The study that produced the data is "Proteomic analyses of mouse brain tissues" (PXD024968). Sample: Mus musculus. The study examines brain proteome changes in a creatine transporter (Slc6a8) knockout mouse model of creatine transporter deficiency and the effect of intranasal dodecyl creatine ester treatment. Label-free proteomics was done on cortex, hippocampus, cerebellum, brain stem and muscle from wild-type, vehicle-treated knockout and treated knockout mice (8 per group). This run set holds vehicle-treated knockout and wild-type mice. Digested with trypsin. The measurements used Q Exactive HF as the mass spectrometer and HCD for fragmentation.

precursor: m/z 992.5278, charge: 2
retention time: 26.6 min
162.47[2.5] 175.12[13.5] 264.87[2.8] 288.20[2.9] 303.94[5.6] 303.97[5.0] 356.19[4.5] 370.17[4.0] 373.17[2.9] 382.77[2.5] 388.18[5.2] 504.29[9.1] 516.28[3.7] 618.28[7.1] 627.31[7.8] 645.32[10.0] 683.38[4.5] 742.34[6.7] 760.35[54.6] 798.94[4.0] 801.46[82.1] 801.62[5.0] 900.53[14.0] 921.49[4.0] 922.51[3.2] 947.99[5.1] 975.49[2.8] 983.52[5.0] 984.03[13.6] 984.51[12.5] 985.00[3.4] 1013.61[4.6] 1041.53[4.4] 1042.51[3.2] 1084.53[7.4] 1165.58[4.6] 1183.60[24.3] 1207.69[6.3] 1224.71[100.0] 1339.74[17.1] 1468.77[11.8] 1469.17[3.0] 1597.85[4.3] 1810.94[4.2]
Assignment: AASGTKEDPNLVPSISNKR (secure, 99%)
Mods: none
Theoretical neutral mass: 1983.0385 Da
Mass error: +1.3 ppm
Explained intensity: 82%
Backbone bonds with an ion: 10 of 18
Order not fixed by the main ion series: S3-T5, P9-N10, P13-I15, S16-K18
Annotated peaks: 175.12 = y1 | 370.17 = b5-H2O | 373.17 = internal KED | 388.18 = b5 | 504.29 = y4 | 516.28 = b6 | 627.31 = b7-H2O | 645.32 = b7 | 742.34 = b8-H2O | 760.35 = b8 | 798.94 = y14 2+ | 801.46 = y7 | 900.53 = y8 | 921.49 = y17 2+ | 983.52 = precursor-H2O 2+ | 984.03 = precursor-NH3 2+ | 1013.61 = y9 | 1084.53 = b11 | 1165.58 = b12-H2O | 1183.60 = b12 | 1207.69 = y11-NH3 | 1224.71 = y11 | 1339.74 = y12 | 1468.77 = y13